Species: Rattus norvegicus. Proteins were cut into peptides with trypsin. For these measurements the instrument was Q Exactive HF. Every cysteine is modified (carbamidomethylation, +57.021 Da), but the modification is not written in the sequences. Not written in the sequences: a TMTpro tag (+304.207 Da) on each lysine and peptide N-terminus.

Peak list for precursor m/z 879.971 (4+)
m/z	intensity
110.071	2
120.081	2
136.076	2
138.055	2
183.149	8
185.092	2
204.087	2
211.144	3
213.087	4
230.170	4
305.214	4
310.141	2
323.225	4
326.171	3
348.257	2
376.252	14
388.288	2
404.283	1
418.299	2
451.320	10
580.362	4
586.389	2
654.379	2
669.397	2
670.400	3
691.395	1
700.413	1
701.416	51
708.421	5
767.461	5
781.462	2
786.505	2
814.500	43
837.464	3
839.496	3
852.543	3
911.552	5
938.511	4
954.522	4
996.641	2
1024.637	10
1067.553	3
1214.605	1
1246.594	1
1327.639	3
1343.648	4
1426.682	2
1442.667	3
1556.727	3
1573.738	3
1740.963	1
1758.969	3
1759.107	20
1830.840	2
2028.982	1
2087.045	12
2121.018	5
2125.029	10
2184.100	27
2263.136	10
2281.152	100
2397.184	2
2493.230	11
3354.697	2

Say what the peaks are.
y1: 451.320
y2: 580.362
y3: 708.421
y4: 837.464
y5: 938.511
y6: 1067.553
y8: 1327.639
y9: 1442.667
y12: 2087.045
y13: 2184.100
y14: 2281.152
y16: 2493.230
b1: 376.252
b3: 586.389
b4: 701.416
b5: 814.500
b6: 911.552
b7: 1024.637
y3-NH3: 691.395
y14-H2O: 2263.136
a1: 348.257
a5: 786.505
a7: 996.641
internal PL-CO: 183.149
internal PD-CO: 185.092
internal PL: 211.144
internal PD: 213.087
internal PDP: 310.141
internal PLD: 326.171
internal PPPKD: 839.496
internal PPPKDD: 954.522
cleaved tag: 305.214

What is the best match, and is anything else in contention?
APLDIPIPDPPPKDDEMETEQEK
Posterior probability: 99%

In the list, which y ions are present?
y1, y2, y3, y4, y5, y6, y8, y9, y12, y13, y14 and y16.

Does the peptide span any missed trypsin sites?
1, after K13.

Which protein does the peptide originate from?
Proteasome activator complex subunit 2 (Psme2, Q63798), residues 62 to 84 (shared; other genes: 1).